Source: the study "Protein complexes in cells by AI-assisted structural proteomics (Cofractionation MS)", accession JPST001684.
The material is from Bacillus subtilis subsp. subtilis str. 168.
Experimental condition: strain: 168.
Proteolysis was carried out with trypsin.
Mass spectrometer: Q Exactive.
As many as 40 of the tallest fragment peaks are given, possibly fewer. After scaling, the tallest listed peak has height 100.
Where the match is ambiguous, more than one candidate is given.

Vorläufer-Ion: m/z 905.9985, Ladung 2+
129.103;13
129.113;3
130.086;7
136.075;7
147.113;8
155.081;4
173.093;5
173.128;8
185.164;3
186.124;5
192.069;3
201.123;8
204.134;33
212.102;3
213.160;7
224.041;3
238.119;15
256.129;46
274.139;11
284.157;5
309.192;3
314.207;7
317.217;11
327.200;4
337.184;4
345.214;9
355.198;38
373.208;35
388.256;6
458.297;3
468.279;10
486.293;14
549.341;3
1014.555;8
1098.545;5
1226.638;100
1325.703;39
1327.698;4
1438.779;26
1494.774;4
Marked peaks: y11 (1226.638), b3-H2O (256.129), y12 (1325.703), b4-H2O (355.198), b4 (373.208), y2 (204.134), y13 (1438.779), b5 (486.293), y1-H2O (129.103), y3 (317.217), b3 (274.139), b5-H2O (468.279), a4 (345.214), y1 (147.113), int. TV-CO (173.128), int. TV (201.123), int. TVI (314.207), immonium Y (136.075), int. VI (213.160), y1-NH3 (130.086), y4 (388.256), y2-H2O (186.124), b2 (173.093), b14 (1494.774), b2-H2O (155.081), int. VI-CO (185.164), a5 (458.297)
Interpretation: ATTVIVPDYQLSLAIGK and a sodium ion in place of a proton (+21.982 Da), position not fixed by the fragments
Confidence: 90%
Observed mass: 1809.982 Da